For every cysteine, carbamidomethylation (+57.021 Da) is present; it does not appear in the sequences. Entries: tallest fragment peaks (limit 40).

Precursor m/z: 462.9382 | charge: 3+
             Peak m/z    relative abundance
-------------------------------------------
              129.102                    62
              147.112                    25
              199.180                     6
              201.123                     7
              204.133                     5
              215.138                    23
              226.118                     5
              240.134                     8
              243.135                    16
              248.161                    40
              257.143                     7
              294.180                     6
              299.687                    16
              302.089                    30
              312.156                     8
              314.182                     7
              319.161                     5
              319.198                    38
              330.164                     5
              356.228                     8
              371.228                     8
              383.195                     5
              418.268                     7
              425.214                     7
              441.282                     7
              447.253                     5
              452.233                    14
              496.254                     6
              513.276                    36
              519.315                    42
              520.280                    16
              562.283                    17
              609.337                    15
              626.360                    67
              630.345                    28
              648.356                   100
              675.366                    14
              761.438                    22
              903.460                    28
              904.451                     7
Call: ANKAQLIETVATK - very strong, 99%
Formula: C60H107N17O20
Precursor mass error: +3.6 ppm
Backbone bonds with an ion: 9 of 12
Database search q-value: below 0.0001
Protein match: DNA-binding protein HU (BSQ49_06365, A0A3Q8CC97)
Residues whose order the peaks leave open: A1-K3, A4-Q5
Interpreted peaks: y1-H2O (129.102), y1 (147.112), y4-NH3^2+ (201.123), y2 (248.161), b5^2+ (257.143), ETV-H2O internal (312.156), b3 (314.182), y3 (319.198), ETV internal (330.164), y4 (418.268), KAQL internal (441.282), b5-NH3 (496.254), b5 (513.276), y5 (519.315), b6-NH3 (609.337), b6 (626.360), y6-H2O (630.345), y6 (648.356), y7 (761.438)
Probably mixed in: IEKLPMIDKDGK [z=3] - y2 (204.133), b2 (243.135), y3 (319.161), b3 (371.228), y4 (447.253), y5 (562.283), y6 (675.366), y8 (903.460)

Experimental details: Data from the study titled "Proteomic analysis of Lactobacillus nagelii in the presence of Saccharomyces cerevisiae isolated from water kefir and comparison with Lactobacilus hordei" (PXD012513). Cleavage enzyme: trypsin. Measured on Q Exactive HF (HCD).